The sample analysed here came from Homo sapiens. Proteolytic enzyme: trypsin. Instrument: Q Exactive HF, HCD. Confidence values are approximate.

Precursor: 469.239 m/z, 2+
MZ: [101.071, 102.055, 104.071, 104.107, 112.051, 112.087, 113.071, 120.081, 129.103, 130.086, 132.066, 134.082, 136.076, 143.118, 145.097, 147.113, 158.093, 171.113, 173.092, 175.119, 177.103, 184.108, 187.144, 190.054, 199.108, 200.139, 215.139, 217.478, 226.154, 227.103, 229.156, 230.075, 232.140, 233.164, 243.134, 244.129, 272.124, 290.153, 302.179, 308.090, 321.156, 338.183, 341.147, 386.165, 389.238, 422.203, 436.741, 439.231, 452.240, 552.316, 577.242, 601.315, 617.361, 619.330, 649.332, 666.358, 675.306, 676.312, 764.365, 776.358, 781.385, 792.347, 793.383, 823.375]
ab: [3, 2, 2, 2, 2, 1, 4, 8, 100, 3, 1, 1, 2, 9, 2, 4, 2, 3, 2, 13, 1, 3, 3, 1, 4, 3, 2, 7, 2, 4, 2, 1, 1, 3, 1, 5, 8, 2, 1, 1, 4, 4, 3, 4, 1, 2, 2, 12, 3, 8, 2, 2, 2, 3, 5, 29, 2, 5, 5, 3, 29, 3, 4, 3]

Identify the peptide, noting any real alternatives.
[+57.0215]-VDNLTYR
How sure: fairly high, 90%

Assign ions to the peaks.
| m/z | ion |
|---|---|
| 129.103 | a_1 |
| 666.358 | y_5 |
| 781.385 | y_6 |
| 175.119 | y_1 |
| 439.231 | y_3 |
| 272.124 | b_2 |
| 552.316 | y_4 |
| 244.129 | a_2 |
| 649.332 | y_5-NH3 |
| 764.365 | y_6-NH3 |
| 338.183 | y_2 |
| 386.165 | b_3 |
| 321.156 | y_2-NH3 |
| 187.144 | internal LT-CO |
| 136.076 | imm(Y) |
| 422.203 | y_3-NH3 |
| 158.093 | y_1-NH3 |
| 215.139 | internal LT |
| 112.087 | imm(R-NH3) |
| 230.075 | internal DN |

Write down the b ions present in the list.
b2 and b3.

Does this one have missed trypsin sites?
None.